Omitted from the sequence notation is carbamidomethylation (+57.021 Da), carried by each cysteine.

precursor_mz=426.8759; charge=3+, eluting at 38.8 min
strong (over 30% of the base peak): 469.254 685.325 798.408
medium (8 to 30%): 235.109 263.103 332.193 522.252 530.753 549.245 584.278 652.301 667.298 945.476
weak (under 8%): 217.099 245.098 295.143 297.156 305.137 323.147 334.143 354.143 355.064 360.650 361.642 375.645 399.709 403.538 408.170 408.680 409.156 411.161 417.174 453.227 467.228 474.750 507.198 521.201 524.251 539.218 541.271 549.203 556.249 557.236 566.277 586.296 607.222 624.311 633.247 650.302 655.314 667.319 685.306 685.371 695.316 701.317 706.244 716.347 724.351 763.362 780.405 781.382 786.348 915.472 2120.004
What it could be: {"AFDFITDHGQK": 0.99}
Chemical formula: C58H83N15O18
Monoisotopic mass: 1277.6041 Da
Intensity explained: 60%
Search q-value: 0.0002
Annotated peaks:
m/z 685.325: y6+
m/z 798.408: y7+
m/z 469.254: y4+
m/z 945.476: y8+
m/z 584.278: y5+
m/z 263.103: internal FD
m/z 235.109: internal FD-CO
m/z 530.753: y9++
m/z 332.193: y3+
m/z 667.319: y6-H2O+
m/z 781.382: y7-NH3+
m/z 354.143: internal TDH
m/z 323.147: internal HGQ
m/z 411.161: internal TDHG
m/z 780.405: y7-H2O+
m/z 399.709: y7++
m/z 334.143: b3+

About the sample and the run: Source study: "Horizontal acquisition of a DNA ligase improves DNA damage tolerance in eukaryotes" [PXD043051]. Taxon: Adineta vaga. The sample: material: whole animal soluble protein extract. Protease: trypsin. Analysis was carried out on timsTOF Pro.